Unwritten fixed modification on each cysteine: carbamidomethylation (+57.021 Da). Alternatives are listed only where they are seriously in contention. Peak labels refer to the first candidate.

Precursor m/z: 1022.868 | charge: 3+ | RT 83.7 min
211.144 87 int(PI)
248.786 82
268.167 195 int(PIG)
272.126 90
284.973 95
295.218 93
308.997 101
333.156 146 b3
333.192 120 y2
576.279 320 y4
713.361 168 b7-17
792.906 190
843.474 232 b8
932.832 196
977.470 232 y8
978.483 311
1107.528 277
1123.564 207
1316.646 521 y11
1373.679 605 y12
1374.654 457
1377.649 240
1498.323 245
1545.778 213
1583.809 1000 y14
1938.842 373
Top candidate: FGQLNAVIANAGVLDPIGPIENTSVDQWK (fairly confident, 90%)
Modifications: none | Intensity explained: 53% | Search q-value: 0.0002 | Protein's organism: Candida albicans | Neutral mass: 3065.582 Da | Stretches of unproven order: F1-Q3, L4-I8, A9-D15, P16-I17, P19-E21, N22-V25, D26-Q27, W28-K29

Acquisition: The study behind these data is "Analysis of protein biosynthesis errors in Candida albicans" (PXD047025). The sample was taken from Candida albicans. Glass-bead lysis, then 12% SDS-PAGE with 8 gel fractions per lane and in-gel tryptic digestion. C18 nanoLC with a 92 min gradient on a Q Exactive, DDA top-10 HCD. Reinjections used exclusion lists of the most abundant peptides. Peptides were produced with trypsin as the protease. The instrument used was Q Exactive.